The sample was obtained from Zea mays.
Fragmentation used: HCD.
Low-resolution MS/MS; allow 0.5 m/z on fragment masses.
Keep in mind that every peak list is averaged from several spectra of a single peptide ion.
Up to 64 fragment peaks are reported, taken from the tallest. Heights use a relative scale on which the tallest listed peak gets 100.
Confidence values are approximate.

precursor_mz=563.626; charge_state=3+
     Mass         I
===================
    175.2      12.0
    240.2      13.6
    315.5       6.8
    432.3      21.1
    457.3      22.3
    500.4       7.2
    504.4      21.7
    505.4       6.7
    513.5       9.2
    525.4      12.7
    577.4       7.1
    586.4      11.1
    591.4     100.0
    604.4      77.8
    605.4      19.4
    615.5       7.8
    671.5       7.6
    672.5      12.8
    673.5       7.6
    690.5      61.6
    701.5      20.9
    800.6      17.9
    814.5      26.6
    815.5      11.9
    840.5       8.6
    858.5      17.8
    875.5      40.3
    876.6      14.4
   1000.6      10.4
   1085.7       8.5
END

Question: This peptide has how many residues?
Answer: It contains 15 residues.

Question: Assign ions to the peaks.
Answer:
- y4, 504.4
- y5, 591.4
- y6, 690.5
- y8, 875.5
- y10, 1085.7
- b4, 457.3
- b5, 604.4
- b6, 701.5
- b7, 814.5
- b9++, 500.4
- y6-H2O, 672.5
- y8-NH3, 858.5
- b5-H2O, 586.4
- y7-H2O or y14-H2O++, 800.6
- y4 iso1, 505.4
- b5 iso1, 605.4
- b7 iso1, 815.5
- y8 iso1, 876.6

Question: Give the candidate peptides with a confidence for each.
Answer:
  ATFHFPIGQVSVEEK - 0.99

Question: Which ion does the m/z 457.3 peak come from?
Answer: m/z 457.3 is identified as b4, representing the first 4 residues (ATFH), charge 1+.